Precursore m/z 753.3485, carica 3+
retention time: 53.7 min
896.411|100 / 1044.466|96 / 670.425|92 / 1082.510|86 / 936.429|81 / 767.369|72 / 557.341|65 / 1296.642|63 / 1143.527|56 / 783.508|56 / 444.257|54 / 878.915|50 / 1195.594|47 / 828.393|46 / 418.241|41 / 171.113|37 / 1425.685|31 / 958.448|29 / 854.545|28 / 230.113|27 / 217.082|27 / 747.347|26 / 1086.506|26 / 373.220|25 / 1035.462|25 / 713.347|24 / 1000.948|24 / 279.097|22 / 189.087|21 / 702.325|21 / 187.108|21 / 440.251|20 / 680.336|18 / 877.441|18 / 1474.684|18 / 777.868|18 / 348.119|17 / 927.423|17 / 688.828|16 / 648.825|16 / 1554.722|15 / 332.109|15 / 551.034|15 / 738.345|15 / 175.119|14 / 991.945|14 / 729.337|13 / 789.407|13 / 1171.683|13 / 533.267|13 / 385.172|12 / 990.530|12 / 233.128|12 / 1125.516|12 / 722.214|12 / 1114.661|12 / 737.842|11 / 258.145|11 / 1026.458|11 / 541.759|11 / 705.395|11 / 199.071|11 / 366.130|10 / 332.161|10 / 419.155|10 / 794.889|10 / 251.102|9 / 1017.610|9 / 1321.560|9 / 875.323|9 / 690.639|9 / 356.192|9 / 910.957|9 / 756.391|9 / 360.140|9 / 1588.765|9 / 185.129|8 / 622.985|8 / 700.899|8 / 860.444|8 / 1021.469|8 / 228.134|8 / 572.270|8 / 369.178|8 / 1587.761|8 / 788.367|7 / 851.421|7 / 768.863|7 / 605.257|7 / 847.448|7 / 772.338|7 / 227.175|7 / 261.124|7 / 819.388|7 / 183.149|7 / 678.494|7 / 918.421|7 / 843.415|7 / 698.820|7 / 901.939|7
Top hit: GLSEDTTEETLK(+58.01)ESFDGSVR
Confidence: leaning, 75%
Lower-ranked matches: something unlisted - doubtful, 25%
Precursor neutral mass: 2257.024 Da
Ions assigned: 171.113 is b2 | 175.119 is y1 | 187.108 is internal SV | 189.087 is internal SE-CO | 199.071 is internal SE-H2O | 217.082 is internal SE | 258.145 is b3 | 332.109 is internal SED | 332.161 is y6-NH3++ | 360.140 is internal TEE | 369.178 is b4-H2O | 418.241 is y4 | 533.267 is y5 | 541.759 is y9++ | 648.825 is y11++ | 680.336 is y6 | 713.347 is y12++ | 747.347 is parent-H2O+++ | 767.369 is y7 | 768.863 is y13-H2O++ | 777.868 is y13++ | 819.388 is y14-H2O++ | 828.393 is y14++ | 878.915 is y15++ | 896.411 is y8 | 927.423 is y16-H2O++ | 936.429 is y16++ | 991.945 is y17-H2O++ | 1000.948 is y17++ | 1035.462 is y18-H2O++ | 1044.466 is y18++ | 1082.510 is y9 | 1195.594 is y10 | 1296.642 is y11 | 1425.685 is y12 | 1554.722 is y13

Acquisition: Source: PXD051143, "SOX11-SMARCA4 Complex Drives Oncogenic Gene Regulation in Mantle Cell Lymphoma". Species of origin: Homo sapiens. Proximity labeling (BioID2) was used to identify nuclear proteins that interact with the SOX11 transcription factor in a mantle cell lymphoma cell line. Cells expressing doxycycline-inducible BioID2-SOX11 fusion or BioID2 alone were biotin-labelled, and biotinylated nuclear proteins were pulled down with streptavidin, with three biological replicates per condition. Conditions of this sample: strain: JVM2; material: nuclear protein extract; genotype: BioID2-SOX11 fusion; treatment: doxycycline 0.1 ug/mL and biotin 50 uM; time: 24 h; extract: streptavidin pull-down of biotinylated proteins. Proteins were cut into peptides with trypsin. Instrument: Orbitrap Fusion Lumos, HCD.